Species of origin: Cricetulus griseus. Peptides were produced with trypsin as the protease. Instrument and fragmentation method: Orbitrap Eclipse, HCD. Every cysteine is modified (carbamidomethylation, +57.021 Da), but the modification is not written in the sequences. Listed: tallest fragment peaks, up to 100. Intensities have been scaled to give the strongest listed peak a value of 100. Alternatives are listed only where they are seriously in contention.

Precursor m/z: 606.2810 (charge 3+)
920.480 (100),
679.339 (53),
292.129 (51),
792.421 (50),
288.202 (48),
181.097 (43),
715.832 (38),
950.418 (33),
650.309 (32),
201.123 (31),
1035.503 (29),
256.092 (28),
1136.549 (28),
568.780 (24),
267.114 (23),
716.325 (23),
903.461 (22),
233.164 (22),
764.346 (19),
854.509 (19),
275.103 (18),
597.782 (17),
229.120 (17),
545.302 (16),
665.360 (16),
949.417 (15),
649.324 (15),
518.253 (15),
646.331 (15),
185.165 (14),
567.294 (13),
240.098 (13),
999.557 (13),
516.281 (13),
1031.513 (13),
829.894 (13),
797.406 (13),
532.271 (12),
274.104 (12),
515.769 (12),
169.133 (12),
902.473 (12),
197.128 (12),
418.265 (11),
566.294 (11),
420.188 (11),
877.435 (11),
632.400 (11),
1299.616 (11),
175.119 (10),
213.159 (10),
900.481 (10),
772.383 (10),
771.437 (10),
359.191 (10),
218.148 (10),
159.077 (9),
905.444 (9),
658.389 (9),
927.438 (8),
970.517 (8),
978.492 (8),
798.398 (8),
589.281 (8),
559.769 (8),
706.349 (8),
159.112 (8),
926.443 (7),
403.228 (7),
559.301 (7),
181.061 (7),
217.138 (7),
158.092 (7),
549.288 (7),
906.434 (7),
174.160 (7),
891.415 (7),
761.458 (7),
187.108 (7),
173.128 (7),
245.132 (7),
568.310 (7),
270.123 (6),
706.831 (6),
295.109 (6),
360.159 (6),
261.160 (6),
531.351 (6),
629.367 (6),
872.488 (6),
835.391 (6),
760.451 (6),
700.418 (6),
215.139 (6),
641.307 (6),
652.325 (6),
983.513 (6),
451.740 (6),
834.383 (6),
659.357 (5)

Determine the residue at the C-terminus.
K (lysine).

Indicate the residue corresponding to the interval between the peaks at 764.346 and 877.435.
They sit 113.089 apart, and that matches leucine or isoleucine (L/I) (residue mass 113.084).

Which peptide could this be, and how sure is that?
GTDIMYTGTIDCWRK (high)

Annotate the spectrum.
649.324: y4; 764.346: y5; 877.435: y6; 978.492: y7; 1035.503: y8; 518.253: y8 2+; 1136.549: y9; 568.780: y9 2+; 1299.616: y10; 650.309: y10 2+; 715.832: y11 2+; 829.894: y13 2+; 159.077: b2; 274.104: b3; 559.769: y9-H2O 2+; 641.307: y10-H2O 2+; 706.831: y11-H2O 2+; 256.092: b3-H2O; 360.159: int(DIM)
Likely also present: YQQLFEDIR, 2+, precursor 606.30. Ions: 175.119: y1; 288.202: y2; 292.129: b2; 403.228: y3; 420.188: b3; 532.271: y4; 679.339: y5; 792.421: y6; 920.480: y7